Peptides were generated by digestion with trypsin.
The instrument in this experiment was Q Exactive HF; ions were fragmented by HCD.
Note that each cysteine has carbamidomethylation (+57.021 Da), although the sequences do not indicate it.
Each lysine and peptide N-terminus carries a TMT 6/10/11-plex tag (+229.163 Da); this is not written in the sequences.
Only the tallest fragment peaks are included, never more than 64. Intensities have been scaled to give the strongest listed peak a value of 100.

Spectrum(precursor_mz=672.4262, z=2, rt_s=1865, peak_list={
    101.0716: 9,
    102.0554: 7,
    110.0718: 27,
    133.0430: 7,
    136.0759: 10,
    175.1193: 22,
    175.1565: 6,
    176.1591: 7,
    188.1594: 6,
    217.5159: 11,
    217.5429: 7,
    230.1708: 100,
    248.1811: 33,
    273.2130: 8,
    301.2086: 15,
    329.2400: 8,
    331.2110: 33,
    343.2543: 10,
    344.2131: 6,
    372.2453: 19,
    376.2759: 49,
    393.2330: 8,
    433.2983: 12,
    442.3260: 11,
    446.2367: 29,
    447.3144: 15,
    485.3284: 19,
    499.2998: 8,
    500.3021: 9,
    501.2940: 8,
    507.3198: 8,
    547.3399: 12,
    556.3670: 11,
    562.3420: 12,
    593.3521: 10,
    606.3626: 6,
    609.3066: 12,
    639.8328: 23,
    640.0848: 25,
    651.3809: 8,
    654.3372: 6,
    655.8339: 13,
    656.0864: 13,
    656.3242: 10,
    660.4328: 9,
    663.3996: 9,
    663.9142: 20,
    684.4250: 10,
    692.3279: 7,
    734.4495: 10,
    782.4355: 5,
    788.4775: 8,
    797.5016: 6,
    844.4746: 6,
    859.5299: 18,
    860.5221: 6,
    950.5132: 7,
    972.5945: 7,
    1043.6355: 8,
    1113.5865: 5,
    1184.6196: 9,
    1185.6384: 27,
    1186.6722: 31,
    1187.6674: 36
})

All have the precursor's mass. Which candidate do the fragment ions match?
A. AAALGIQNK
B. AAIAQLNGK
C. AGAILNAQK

Option B.

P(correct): 99%
Ions assigned: 101.0716: immonium Q, 230.1708: whole tag, 273.2130: a1, 301.2086: b1, 372.2453: b2, 376.2759: y1, 433.2983: y2, 485.3284: b3, 547.3399: y3, 556.3670: b4, 660.4328: y4, 663.9142: prec-NH3^2, 684.4250: b5, 788.4775: y5, 797.5016: b6, 859.5299: y6, 972.5945: y7, 1043.6355: y8